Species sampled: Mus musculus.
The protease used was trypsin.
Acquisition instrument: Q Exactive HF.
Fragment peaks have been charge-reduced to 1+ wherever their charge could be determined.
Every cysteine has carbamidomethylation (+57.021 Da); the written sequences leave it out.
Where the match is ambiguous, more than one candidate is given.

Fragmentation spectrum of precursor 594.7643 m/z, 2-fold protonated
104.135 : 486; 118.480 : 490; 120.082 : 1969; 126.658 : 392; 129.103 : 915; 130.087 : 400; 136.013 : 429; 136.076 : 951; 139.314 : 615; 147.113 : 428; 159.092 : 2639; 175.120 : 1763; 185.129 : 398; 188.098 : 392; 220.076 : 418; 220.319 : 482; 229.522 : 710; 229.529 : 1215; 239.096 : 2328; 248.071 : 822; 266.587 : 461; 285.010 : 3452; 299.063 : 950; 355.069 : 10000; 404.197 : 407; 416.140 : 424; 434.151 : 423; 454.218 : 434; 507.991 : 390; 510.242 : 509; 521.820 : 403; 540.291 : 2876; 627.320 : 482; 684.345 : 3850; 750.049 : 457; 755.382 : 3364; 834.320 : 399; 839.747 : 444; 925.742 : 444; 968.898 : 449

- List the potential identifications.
  CSWAGSPGPGGR
Probability correct: 99%
Close rivals: -

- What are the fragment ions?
  159.092  W immonium
175.120  y1
220.076  a2
248.071  b2
416.140  b3-H2O
434.151  b3
540.291  y6
627.320  y7
684.345  y8
755.382  y9